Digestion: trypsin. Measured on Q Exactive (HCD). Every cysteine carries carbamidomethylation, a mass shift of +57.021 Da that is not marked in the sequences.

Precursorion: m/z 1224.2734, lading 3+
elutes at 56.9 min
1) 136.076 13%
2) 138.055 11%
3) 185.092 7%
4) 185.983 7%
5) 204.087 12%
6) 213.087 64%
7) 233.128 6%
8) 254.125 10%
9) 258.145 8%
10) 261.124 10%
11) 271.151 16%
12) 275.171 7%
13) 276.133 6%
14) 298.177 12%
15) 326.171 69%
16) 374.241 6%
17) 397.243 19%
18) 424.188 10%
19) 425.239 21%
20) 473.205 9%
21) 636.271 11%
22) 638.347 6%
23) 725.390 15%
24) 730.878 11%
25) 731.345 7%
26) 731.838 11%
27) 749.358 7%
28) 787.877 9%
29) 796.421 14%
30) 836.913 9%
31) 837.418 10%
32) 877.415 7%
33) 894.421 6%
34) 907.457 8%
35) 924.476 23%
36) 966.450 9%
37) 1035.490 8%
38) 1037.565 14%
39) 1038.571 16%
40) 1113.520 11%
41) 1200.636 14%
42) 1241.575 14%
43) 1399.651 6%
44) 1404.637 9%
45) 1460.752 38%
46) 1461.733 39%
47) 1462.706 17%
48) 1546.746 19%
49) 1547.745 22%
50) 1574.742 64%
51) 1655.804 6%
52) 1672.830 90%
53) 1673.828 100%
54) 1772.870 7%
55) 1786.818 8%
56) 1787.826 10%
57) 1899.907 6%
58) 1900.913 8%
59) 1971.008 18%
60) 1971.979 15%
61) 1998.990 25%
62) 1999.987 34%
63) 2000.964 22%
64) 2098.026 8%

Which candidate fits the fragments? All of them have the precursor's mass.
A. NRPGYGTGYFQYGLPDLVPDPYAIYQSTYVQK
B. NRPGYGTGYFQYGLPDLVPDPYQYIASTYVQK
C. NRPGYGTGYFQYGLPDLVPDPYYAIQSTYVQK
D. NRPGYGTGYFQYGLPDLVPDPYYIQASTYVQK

Option: D; peptide: NRPGYGTGYFQYGLPDLVPDPYYIQASTYVQK. Matched b and y ions by option: 21 for A, 22 for B, 22 for C and 24 for D.

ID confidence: near certain, 99%
Peaks accounted for:
imm(Y) 136.076
PD-CO internal 185.092
PD internal 213.087
PY-CO internal 233.128
b2-NH3 254.125
y2-NH3 258.145
PY internal 261.124
b2 271.151
y2 275.171
FQ internal 276.133
LPD internal 326.171
y3 374.241
PYY internal 424.188
PDLV internal 425.239
PDPY internal 473.205
PDPYY internal 636.271
y5 638.347
y6 725.390
y12^2 730.878
b13^2 731.345
PDPYYI internal 749.358
b14^2 787.877
y7 796.421
y14^2 836.913
y14^2 isotope 837.418
y8-NH3 907.457
y8 924.476
b9 966.450
y9 1037.565
y9 isotope 1038.571
b10 1113.520
y10 1200.636
b11 1241.575
b12 1404.637
y12 1460.752
a14 1546.746
a14 isotope 1547.745
b14 1574.742
y14-NH3 1655.804
y14 1672.830
y14 isotope 1673.828
b16 1786.818
b16 isotope 1787.826
b17 1899.907
b17 isotope 1900.913
b18 1998.990
y17 1999.987